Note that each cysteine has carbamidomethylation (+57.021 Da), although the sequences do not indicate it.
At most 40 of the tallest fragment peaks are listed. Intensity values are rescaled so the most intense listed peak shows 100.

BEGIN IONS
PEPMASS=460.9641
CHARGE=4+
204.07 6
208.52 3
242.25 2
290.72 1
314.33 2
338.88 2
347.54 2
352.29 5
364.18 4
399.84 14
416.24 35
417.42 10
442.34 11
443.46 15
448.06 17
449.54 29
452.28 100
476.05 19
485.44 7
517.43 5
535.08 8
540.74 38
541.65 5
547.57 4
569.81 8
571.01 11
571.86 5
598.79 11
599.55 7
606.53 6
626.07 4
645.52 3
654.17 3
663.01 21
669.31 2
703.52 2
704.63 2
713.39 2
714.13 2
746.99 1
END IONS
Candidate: (-17.03)-QDHPHAHYINQTPDGK, 99%
Chemical formula: C80H113N25O26
Calculated mass: 1839.8289 Da
Share of listed intensity explained: 34%
Residues whose order the peaks leave open: Q1-H3, P4-A6, H7-Y8, I9-N10, P13-D14, G15-K16
Labelled peaks: 204.07: y2, 364.18: b3, 399.84: b10^3, 416.24: y4, 417.42: y4 iso1, 442.34: b11^3, 476.05: b12^3 or b8-18^2, 485.44: b8^2, 517.43: y5, 598.79: b10^2, 645.52: y6, 663.01: b11^2, 669.31: b6

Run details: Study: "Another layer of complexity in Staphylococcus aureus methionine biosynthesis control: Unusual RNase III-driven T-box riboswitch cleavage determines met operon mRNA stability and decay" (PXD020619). Sample source (organism): Staphylococcus aureus subsp. aureus str. Newman. Sample details: strain: Newman; material: cells; medium: chemically defined medium without methionine; treatment: methionine addition after methionine deprivation; dose: 10 mM methionine. Digestion of the proteins employed trypsin. Low-resolution MS/MS; allow 0.5 m/z on fragment masses.